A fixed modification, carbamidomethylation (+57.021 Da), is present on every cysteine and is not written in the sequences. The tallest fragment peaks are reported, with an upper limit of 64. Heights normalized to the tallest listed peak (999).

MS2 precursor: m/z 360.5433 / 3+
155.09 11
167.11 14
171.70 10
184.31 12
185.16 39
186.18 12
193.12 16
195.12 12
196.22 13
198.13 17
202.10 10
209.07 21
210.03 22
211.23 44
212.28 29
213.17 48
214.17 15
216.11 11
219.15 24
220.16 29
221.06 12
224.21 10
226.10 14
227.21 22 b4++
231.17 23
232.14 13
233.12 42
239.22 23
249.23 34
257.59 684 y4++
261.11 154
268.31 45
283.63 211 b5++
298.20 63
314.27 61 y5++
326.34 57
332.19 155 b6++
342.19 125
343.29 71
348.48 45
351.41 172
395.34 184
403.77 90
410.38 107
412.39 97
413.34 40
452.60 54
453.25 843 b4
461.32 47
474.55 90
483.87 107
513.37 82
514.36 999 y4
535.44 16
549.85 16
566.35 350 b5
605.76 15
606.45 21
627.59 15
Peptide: HMALLPYVK[+8.0142] (95%)
Modified residues: a heavy SILAC label on K9
Formula: C45[13C]6H82N10[15N]2O11S
Calculated monoisotopic mass: 1078.6089 Da
Error: -0.7 ppm
Bonds covered: 3 of 8
Protein: Small ribosomal subunit protein bS18 (rpsR, A6QE49)
Location: 69-77
Species: Staphylococcus aureus

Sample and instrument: Sampled organism(s): Staphylococcus aureus subsp. aureus str. Newman. Conditions of this sample: strain: Newman; material: cells; medium: chemically defined medium without methionine; treatment: methionine addition after methionine deprivation; dose: 10 mM methionine. The proteins had been digested by trypsin. MS2 resolution: low (0.5 m/z tolerance).